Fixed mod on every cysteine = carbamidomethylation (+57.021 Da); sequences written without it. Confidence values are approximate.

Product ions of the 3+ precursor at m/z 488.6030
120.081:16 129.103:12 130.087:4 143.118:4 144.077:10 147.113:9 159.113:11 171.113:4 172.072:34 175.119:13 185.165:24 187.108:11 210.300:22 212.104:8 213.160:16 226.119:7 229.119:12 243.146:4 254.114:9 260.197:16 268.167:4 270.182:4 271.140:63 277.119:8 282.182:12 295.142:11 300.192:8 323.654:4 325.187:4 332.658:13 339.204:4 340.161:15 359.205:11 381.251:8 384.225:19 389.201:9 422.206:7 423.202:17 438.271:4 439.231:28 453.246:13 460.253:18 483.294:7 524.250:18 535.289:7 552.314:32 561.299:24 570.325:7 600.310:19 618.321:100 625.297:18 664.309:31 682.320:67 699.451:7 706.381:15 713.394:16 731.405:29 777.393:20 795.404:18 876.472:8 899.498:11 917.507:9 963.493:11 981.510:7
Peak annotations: y1 +R (175.119), y3 +TM[Oxidation] (423.202), y3++ (212.104), y4 +T (524.250), y5 +T (625.297), y6 +G (682.320), y7 +L (795.404), y9 +SV (981.510), b2 +NG (172.072), b3 +V (271.140), b4 +L (384.225), b5 +V (483.294), b6 +S (570.325), y3-CH4SO (359.205), y4-CH4SO (460.253), y5-CH4SO (561.299), y6-CH4SO (618.321), y6-H2O (664.309), y6-H2O++ (332.658), y7-CH4SO (731.405), y7-H2O (777.393), y7-H2O++ (389.201), y8-NH3++ (439.231), y9-CH4SO (917.507), y9-H2O (963.493), b3-NH3 (254.114), b6-H2O (552.314), a2 (144.077), a3 (243.146), LG-CO internal (143.118), VS-CO internal (159.113), LG internal (171.113), VL-CO internal (185.165), VS internal (187.108), VL internal (213.160), GVL internal (270.182), LVS-H2O internal (282.182), LVS internal (300.192)
Candidates, best first:
1) NGVLVSVLGTTTM[Oxidation]R: 99%
PTMs: oxidation on M13 | Error: +4.0 ppm | Explained intensity: 74% | Bond coverage: 11 of 13 | Protein match: Mucin-5B (MUC5B, Q9HC84) | Location: 5174-5187 | Protein's organism: Homo sapiens

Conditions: Species of origin: Homo sapiens. The protease used was trypsin. Fragmentation was carried out by HCD.